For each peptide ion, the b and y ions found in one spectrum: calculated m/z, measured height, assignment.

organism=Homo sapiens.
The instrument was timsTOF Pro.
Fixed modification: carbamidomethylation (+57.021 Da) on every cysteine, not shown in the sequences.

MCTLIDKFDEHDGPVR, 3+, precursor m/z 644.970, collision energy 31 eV
292.078 / 212 [b2+], 340.677 / 426 [y6++],
371.240 / 212 [y3+], 393.126 / 291 [b3+],
405.199 / 159 [y7++], 428.262 / 999 [y4+],
462.712 / 199 [y8++], 505.246 / 66 [b8++],
506.210 / 137 [b4+], 536.246 / 375 [y9++],
543.289 / 181 [y5+], 562.759 / 212 [b9++],
600.294 / 668 [y10++], 619.294 / 68 [b5+],
627.281 / 139 [b10++], 657.807 / 655 [y11++],
680.347 / 203 [y6+], 695.810 / 26 [b11++],
714.349 / 545 [y12++], 734.321 / 86 [b6+],
753.324 / 93 [b12++], 770.891 / 432 [y13++],
781.834 / 73 [b13++], 809.390 / 269 [y7+],
821.415 / 576 [y14++], 879.895 / 57 [b15++],
901.431 / 470 [y15++], 924.417 / 165 [y8+],
1009.485 / 31 [b8+], 1071.485 / 146 [y9+],
1124.511 / 22 [b9+], 1314.607 / 53 [y11+]

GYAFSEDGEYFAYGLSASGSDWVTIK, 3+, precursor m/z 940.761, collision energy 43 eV
292.129 / 166 [b3+], 460.313 / 416 [y4+],
632.333 / 733 [y12++], 646.392 / 450 [y5+],
655.272 / 483 [b6+], 761.419 / 916 [y6+],
770.299 / 999 [b7+], 827.321 / 366 [b8+],
848.451 / 649 [y7+], 905.473 / 216 [y8+],
992.505 / 649 [y9+], 1063.542 / 216 [y10+],
1119.427 / 982 [b10+], 1150.574 / 616 [y11+],
1320.679 / 666 [y13+]

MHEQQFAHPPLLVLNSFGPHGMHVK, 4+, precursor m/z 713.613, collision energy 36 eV
246.181 / 516 [y2+], 269.107 / 555 [b2+],
354.684 / 714 [y6++], 383.240 / 389 [y3+],
398.149 / 412 [b3+], 403.211 / 999 [y7++],
431.721 / 602 [y8++], 505.219 / 595 [b8++],
514.281 / 285 [y4+], 526.208 / 539 [b4+],
548.771 / 507 [y10++], 553.745 / 373 [b9++],
571.302 / 476 [y5+], 602.272 / 317 [b10++],
605.793 / 579 [y11++], 654.266 / 650 [b5+],
658.814 / 389 [b11++], 708.361 / 904 [y6+],
711.869 / 301 [y13++], 715.356 / 912 [b12++],
764.890 / 436 [b13++], 768.411 / 444 [y14++],
801.335 / 79 [b6+], 805.414 / 412 [y7+],
821.432 / 547 [b14++], 824.953 / 436 [y15++],
862.435 / 674 [y8+], 872.372 / 484 [b7+],
873.480 / 396 [y16++], 878.454 / 373 [b15++],
922.006 / 824 [y17++], 1009.431 / 246 [b8+],
1009.504 / 373 [y9+], 1096.536 / 87 [y10+],
1099.588 / 182 [y20++], 1169.581 / 246 [b21++],
1210.579 / 246 [y11+], 1528.773 / 79 [b13+]

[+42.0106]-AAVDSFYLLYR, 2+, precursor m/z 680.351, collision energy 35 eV
338.182 / 999 [y2+], 399.187 / 442 [b4+],
451.266 / 524 [y3+], 564.350 / 393 [y4+],
633.288 / 590 [b6+], 727.414 / 884 [y5+],
874.482 / 410 [y6+], 961.514 / 164 [y7+],
1076.541 / 917 [y8+], 1175.609 / 410 [y9+]

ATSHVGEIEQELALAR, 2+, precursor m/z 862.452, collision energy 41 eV
359.240 / 340 [y3+], 397.183 / 999 [b4+],
430.277 / 466 [y4+], 496.251 / 815 [b5+],
543.361 / 330 [y5+], 553.273 / 204 [b6+],
672.404 / 233 [y6+], 682.315 / 271 [b7+],
795.400 / 359 [b8+], 800.462 / 126 [y7+],
924.442 / 504 [b9+], 929.505 / 388 [y8+],
1042.589 / 262 [y9+], 1052.501 / 97 [b10+],
1171.632 / 475 [y10+], 1181.543 / 262 [b11+],
1228.653 / 630 [y11+], 1294.627 / 223 [b12+],
1327.722 / 582 [y12+]

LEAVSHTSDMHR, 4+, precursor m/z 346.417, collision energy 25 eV
312.178 / 847 [y2+], 443.218 / 695 [y3+],
536.242 / 239 [b10++], 558.245 / 565 [y4+],
645.277 / 999 [y5+], 746.325 / 912 [y6+]

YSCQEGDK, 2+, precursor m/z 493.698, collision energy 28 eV
251.103 / 354 [b2+], 319.161 / 591 [y3+],
448.204 / 226 [y4+], 576.262 / 279 [y5+],
736.293 / 687 [y6+], 823.325 / 999 [y7+]

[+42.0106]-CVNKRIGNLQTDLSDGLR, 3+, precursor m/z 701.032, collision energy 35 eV
302.117 / 74 [b2+], 345.224 / 178 [y3+],
435.734 / 164 [b7++], 438.725 / 228 [y8++],
460.251 / 215 [y4+], 492.756 / 154 [b8++],
502.754 / 164 [y9++], 547.283 / 215 [y5+],
549.298 / 144 [b9++], 559.296 / 84 [y10++],
616.318 / 131 [y11++], 644.828 / 251 [y12++],
660.367 / 248 [y6+], 701.370 / 999 [y13++],
775.394 / 194 [y7+], 821.422 / 44 [b14++],
870.461 / 97 [b7+], 876.442 / 439 [y8+],
963.989 / 235 [b17++], 984.504 / 34 [b8+],
1004.501 / 278 [y9+], 1117.585 / 141 [y10+],
1288.649 / 77 [y12+]

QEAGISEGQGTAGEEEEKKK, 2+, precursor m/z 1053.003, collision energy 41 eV
386.167 / 985 [b4+], 715.326 / 999 [b7+],
919.473 / 391 [y7+], 976.495 / 810 [y8+],
1148.579 / 135 [y10+], 1315.576 / 283 [b14+]

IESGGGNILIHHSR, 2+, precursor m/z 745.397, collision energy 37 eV
243.134 / 841 [b2+], 262.151 / 670 [y2+],
387.187 / 184 [b4+], 399.210 / 526 [y3+],
444.209 / 381 [b5+], 501.230 / 986 [b6+],
536.269 / 999 [y4+], 615.273 / 486 [b7+],
649.353 / 631 [y5+], 728.357 / 315 [b8+],
762.437 / 552 [y6+], 841.441 / 486 [b9+],
875.521 / 539 [y7+], 954.525 / 394 [b10+],
989.564 / 500 [y8+], 1046.585 / 263 [y9+],
1103.607 / 131 [y10+], 1160.628 / 631 [y11+],
1247.660 / 486 [y12+]

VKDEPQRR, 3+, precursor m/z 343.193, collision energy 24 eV
278.669 / 807 [y4++], 331.220 / 384 [y2+],
343.191 / 679 [y5++], 343.198 / 999 [b3+],
400.704 / 653 [y6++], 464.752 / 756 [y7++],
472.240 / 717 [b4+], 556.331 / 589 [y4+],
800.401 / 154 [y6+]

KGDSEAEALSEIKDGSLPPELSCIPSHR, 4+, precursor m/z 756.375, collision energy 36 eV
496.263 / 999 [y4+], 588.262 / 594 [b6+],
609.347 / 129 [y5+], 646.824 / 326 [y11++],
737.357 / 514 [b14++], 769.377 / 208 [y6+],
788.342 / 682 [b8+], 809.384 / 465 [b16++],
856.409 / 564 [y7+], 865.926 / 455 [b17++],
901.426 / 356 [b9+], 1027.500 / 99 [b20++],
1084.042 / 386 [b21++], 1117.501 / 485 [b11+],
1207.573 / 534 [b23++], 1230.585 / 228 [b12+],
1358.680 / 544 [b13+]

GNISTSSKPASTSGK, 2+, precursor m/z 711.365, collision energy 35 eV
285.156 / 492 [b3+], 392.214 / 622 [y4+],
550.283 / 999 [y6+], 647.336 / 680 [y7+],
862.463 / 304 [y9+], 949.495 / 434 [y10+],
1050.543 / 145 [y11+], 1137.575 / 956 [y12+]

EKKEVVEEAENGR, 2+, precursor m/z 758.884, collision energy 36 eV
386.240 / 494 [b3+], 475.226 / 436 [y4+],
515.282 / 321 [b4+], 546.263 / 126 [y5+],
614.351 / 643 [b5+], 675.306 / 138 [y6+],
713.419 / 643 [b6+], 804.348 / 999 [y7+],
903.417 / 115 [y8+]